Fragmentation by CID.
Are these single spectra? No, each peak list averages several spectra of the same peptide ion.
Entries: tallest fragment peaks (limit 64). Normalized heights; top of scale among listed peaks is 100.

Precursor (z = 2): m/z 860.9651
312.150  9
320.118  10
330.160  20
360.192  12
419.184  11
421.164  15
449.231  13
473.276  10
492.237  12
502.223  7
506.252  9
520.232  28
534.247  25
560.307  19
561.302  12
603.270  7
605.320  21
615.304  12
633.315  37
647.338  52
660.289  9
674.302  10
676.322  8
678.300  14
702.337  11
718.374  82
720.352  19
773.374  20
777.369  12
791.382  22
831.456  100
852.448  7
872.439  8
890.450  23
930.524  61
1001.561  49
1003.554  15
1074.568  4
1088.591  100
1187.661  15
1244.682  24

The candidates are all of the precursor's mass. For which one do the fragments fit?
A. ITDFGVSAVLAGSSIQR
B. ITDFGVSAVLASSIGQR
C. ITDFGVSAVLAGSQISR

Answer: B

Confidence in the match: secure, 99%
Fragment assignments:
360.192  y3+
473.276  y4+
560.307  y5+
647.338  y6+
718.374  y7+
831.456  y8+
930.524  y9+
1001.561  y10+
1088.591  y11+
1187.661  y12+
1244.682  y13+
330.160  b3+
534.247  b5+
633.315  b6+
720.352  b7+
791.382  b8+
890.450  b9+
1074.568  b11+
312.150  b3-H2O+
615.304  b6-H2O+
702.337  b7-H2O+
773.374  b8-H2O+
872.439  b9-H2O+
506.252  a5+
605.320  a6+
852.448  precursor-NH3++
320.118  int. DFG
419.184  int. DFGV
421.164  int. TDFG
561.302  y5+ M+1